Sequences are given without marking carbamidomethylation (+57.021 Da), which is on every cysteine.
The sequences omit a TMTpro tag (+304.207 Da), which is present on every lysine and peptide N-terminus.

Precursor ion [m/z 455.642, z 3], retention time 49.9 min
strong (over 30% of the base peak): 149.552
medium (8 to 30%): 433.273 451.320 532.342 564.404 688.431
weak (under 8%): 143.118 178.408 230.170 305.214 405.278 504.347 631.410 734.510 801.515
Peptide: QVVGILK 0.99
Modifications: only the fixed ones
Theoretical neutral mass: 1363.9048 Da
Intensity explained: 43%
Cleavages seen: 6 of 6
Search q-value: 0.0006
Species: Homo sapiens
Specificity: one end was not made by the enzyme
Matched peaks:
- y1, 451.320
- b4, 688.431
- b1, 433.273
- b2, 532.342
- y2, 564.404
- b3, 631.410
- y4, 734.510
- a2, 504.347
- b5, 801.515
- whole tag, 305.214
- a1, 405.278

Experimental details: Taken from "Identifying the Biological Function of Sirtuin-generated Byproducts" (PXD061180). Species sampled: Homo sapiens. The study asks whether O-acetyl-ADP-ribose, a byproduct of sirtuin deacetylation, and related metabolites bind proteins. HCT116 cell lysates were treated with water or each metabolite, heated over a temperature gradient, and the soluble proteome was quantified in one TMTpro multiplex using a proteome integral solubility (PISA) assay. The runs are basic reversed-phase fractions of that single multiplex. Recorded for this sample: strain: HCT116; material: cell lysate; extract: soluble fraction after 48-58 °C heat gradient; multiplexed treatments: water control, O-acetyl-ADP-ribose, ADP-ribose, nicotinamide, NAD, AMP (1 mM each). enzyme=trypsin. MS instrument: Orbitrap Fusion Lumos | fragmentation: HCD.